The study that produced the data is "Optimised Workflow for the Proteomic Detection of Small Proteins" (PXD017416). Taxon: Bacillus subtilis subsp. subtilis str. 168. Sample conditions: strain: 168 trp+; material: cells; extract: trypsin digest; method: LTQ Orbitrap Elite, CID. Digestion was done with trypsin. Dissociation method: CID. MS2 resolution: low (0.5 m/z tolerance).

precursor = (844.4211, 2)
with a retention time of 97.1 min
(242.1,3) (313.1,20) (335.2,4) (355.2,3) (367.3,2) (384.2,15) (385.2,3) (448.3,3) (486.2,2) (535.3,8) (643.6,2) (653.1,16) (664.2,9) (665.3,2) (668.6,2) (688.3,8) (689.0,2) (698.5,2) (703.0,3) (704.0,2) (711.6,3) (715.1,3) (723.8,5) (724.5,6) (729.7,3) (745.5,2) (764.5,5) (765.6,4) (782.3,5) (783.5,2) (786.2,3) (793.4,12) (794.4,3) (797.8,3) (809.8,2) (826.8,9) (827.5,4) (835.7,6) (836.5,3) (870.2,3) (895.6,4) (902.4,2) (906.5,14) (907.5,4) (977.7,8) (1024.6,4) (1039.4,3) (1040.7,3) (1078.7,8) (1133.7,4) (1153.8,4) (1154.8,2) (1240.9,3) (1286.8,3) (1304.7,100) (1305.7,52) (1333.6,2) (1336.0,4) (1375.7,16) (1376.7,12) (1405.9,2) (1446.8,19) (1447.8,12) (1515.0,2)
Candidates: {"(cam)-ALAAPETALEESLC(cam)R": 0.70}
Measured neutral mass: 1686.828 Da
Fragment ions: 335.2 y2; 448.3 y3; 535.3 y4; 664.2 y5; 793.4 y6; 906.5 y7; 977.7 y8; 1078.7 y9; 1304.7 y11; 653.1 y11²⁺; 1375.7 y12; 1446.8 y13; 242.1 b2; 313.1 b3; 384.2 b4; 711.6 b7; 782.3 b8; 895.6 b9; 1024.6 b10; 1153.8 b11; 1240.9 b12; 1286.8 y11-H2O; 764.5 b8-H2O; 835.7 p-H2O²⁺; 385.2 b4+i; 665.3 y5+i; 783.5 b8+i; 794.4 y6+i; 907.5 y7+i; 1154.8 b11+i; 1305.7 y11+i; 1376.7 y12+i; 1447.8 y13+i